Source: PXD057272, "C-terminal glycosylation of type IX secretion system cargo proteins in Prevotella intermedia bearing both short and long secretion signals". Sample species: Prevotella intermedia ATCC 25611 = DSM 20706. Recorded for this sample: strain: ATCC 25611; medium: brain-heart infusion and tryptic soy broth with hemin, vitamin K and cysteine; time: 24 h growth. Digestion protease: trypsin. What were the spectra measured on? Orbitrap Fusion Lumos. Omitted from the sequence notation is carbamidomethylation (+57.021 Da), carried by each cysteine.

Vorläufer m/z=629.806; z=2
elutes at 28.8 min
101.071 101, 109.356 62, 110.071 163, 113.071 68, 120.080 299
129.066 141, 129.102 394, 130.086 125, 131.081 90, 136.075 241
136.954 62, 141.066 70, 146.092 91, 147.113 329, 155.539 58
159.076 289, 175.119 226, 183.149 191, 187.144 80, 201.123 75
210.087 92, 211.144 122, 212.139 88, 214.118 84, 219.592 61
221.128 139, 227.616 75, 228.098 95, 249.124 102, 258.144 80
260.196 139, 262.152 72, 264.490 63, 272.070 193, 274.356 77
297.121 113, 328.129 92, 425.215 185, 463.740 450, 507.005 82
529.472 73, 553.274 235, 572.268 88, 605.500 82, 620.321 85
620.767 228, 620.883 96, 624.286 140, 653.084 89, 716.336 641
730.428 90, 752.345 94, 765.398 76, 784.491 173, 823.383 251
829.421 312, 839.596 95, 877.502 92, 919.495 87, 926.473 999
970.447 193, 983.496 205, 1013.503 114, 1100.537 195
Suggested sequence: GTSSPLYQYSR
Est. probability: 0.99
Elemental formula: C55H83N15O19 | Bonds covered: 9 of 10 | Neutral mass: 1257.597 Da | Stretches of unproven order: G1-T2
Ions assigned: 175.12 -> y1 | 262.15 -> y2 | 425.22 -> y3 | 553.27 -> y4 | 716.34 -> y5 | 829.42 -> y6 | 926.47 -> y7 | 463.74 -> y7^2+ | 1013.50 -> y8 | 1100.54 -> y9 | 159.08 -> b2 | 141.07 -> b2-18 | 228.10 -> b3-18 | 131.08 -> a2 | 183.15 -> PL-28 internal | 211.14 -> PL internal | 101.07 -> Imm-Q | 136.08 -> Imm-Y